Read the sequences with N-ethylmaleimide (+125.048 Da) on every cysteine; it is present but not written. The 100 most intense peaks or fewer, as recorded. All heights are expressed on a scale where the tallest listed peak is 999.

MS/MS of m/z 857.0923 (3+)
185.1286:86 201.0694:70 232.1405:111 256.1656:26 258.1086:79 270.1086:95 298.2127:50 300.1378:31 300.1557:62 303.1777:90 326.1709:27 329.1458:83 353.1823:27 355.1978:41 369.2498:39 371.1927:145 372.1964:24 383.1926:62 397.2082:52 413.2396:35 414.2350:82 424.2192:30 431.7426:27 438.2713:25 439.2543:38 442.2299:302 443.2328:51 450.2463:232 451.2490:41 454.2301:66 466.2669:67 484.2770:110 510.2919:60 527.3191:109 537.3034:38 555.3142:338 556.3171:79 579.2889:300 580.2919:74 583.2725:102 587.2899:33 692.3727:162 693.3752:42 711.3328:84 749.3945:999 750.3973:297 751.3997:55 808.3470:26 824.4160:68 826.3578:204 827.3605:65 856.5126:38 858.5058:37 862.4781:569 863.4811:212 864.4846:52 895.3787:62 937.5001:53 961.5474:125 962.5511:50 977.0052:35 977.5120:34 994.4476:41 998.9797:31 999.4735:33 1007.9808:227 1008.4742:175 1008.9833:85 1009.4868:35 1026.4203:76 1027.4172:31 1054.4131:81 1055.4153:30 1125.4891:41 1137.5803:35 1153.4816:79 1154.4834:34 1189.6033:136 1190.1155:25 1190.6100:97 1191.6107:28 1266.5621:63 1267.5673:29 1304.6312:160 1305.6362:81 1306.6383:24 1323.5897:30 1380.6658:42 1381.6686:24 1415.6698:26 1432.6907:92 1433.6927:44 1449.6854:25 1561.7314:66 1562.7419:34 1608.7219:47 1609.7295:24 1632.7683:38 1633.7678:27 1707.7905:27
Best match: LAADALPGDLAEQDCVLGLEFAGR, very high, 99%
Molecular formula: C112H177N29O38S | Calculated monoisotopic mass: 2568.2530 Da | Bonds covered: 19 of 23 | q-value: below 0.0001 | Measured neutral mass: 2568.255 Da | Order taken from the database: L1-A2, P7-D9, G23-R24
Explained peaks:
232.14	y2
303.18	y3
450.25	y4
579.29	y5
692.37	y6
749.39	y7
862.48	y8
431.74	y8 2+
961.55	y9
1189.60	y10
1304.63	y11
1432.69	y12
1561.73	y13
1632.77	y14
1007.98	y18 2+
185.13	b2
256.17	b3
371.19	b4
442.23	b5
555.31	b6
824.42	b9
937.50	b10
1137.58	b12
1380.67	b14
1608.72	b15
1707.79	b16
1415.67	y12-NH3
998.98	y18-H2O 2+
353.18	b4-H2O
424.22	b5-H2O
537.30	b6-H2O
414.24	a5
527.32	a6
258.11	EQ internal
270.11	PGD internal
300.16	DAL internal
329.15	AEQ internal
383.19	LPGD internal
397.21	DALP internal
413.24	LGLE internal
454.23	PGDLA internal
583.27	PGDLAE internal
372.20	b4 isotope
443.23	b5 isotope
451.25	y4 isotope
556.32	b6 isotope
580.29	y5 isotope
693.38	y6 isotope
750.40	y7 isotope
751.40	y7 2nd isotope
863.48	y8 isotope
864.48	y8 2nd isotope
962.55	y9 isotope
999.47	y18-H2O 2+ isotope
1008.47	y18 2+ isotope
1008.98	y18 2+ 2nd isotope
1009.49	y18 2+ 3rd isotope
1190.61	y10 isotope
1191.61	y10 2nd isotope
1305.64	y11 isotope
1306.64	y11 2nd isotope
1381.67	b14 isotope
1433.69	y12 isotope
1562.74	y13 isotope
1609.73	b15 isotope
1633.77	y14 isotope

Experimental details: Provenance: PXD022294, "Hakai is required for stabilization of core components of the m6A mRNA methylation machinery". Organism(s): Drosophila melanogaster. Recorded for this sample: strain: S2R+; material: cells; genotype: control knockdown (lacZ dsRNA). The protease used was trypsin. Recorded with HCD fragmentation (instrument: Q Exactive Plus).